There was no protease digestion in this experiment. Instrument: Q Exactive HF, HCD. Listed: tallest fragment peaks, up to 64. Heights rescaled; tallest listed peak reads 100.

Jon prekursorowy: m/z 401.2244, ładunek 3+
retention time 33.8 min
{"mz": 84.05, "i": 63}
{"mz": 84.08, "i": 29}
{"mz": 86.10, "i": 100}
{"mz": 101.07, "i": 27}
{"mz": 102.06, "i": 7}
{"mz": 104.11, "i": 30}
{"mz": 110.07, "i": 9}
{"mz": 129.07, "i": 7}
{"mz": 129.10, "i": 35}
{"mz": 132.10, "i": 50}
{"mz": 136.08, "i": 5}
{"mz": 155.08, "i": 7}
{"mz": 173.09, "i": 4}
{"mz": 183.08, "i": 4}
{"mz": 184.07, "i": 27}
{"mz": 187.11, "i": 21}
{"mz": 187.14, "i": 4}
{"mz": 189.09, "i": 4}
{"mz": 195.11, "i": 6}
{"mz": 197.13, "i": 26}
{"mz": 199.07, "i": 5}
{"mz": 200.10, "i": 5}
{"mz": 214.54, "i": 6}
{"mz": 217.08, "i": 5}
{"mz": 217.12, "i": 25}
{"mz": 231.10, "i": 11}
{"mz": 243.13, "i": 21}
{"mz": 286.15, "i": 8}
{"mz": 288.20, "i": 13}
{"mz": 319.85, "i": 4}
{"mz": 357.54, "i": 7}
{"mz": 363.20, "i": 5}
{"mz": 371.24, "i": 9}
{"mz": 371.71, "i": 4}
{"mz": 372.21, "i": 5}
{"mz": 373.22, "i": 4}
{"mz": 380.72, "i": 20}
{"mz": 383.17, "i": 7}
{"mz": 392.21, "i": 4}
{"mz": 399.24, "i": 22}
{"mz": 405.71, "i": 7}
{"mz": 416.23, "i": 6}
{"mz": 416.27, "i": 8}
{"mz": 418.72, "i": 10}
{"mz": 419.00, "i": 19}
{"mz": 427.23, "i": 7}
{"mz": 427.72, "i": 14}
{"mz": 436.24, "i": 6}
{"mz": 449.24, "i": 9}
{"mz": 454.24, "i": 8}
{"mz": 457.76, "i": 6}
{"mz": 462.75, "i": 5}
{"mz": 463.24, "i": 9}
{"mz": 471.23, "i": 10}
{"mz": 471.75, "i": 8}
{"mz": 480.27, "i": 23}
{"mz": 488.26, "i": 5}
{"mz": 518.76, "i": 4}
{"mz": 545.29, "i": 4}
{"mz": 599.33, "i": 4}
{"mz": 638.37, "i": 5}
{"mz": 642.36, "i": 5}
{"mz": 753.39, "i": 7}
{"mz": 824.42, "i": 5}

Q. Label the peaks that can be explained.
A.
mz,ion
84.05,imm E-H2O
84.08,imm K-NH3
86.10,imm L/I
101.07,imm Q
102.06,imm E
132.10,y1
243.13,y2-NH3
286.15,b2
363.20,b6-H2O++
371.24,a3
372.21,b6++
399.24,b3
427.23,b7-H2O++
427.72,b7-NH3++
436.24,b7++
462.75,b8-H2O++
463.24,b8-NH3++
471.75,b8++
642.36,b5

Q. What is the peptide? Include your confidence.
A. REIKDTQAQL
Confidence: firm

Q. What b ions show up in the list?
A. b2, b3, b5, b6, b7 and b8.